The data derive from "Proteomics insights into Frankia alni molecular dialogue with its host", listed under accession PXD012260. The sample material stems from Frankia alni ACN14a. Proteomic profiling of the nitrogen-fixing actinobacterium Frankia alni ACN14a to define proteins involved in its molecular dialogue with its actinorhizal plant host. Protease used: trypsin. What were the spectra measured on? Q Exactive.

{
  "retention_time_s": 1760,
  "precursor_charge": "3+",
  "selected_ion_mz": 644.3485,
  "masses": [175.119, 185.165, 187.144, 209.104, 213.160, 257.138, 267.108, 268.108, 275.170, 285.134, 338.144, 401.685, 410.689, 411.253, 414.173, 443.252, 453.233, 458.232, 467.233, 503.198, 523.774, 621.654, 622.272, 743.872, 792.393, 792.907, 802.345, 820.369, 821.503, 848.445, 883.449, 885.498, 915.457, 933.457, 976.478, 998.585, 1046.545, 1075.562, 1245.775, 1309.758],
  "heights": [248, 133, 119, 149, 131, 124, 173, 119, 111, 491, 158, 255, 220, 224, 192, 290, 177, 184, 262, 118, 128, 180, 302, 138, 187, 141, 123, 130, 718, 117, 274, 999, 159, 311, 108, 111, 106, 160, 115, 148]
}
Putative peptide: FHEHAPTLLPIRPQM[Oxidation]K (good, 90%)
PTMs: oxidation on M15 | Formula: C88H139N25O22S | Monoisotopic mass: 1930.0247 Da | Explained intensity: 68% | Bond coverage: 6 of 15 | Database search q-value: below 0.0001 | Source protein: NADH dehydrogenase/NAD(P)H nitroreductase (FRAAL5471, Q0REK4) | Protein's organism: Frankia alni | Observed mass: 1930.024 Da
Peaks accounted for: y7 885.498; y7-CH4SO 821.503; b2 285.134; b8 933.457; b5 622.272; y7++ 443.252; b8++ 467.233; b7-H2O++ 401.685; y7-CH4SO++ 411.253; b7++ 410.689; b3 414.173; b8-H2O++ 458.232; internal-HE 267.108; internal-EHA 338.144; internal-HA 209.104; y11 1309.758; b7 820.369; b9++ 523.774; a2 257.138; y11-CH4SO 1245.775; y8 998.585; b9 1046.545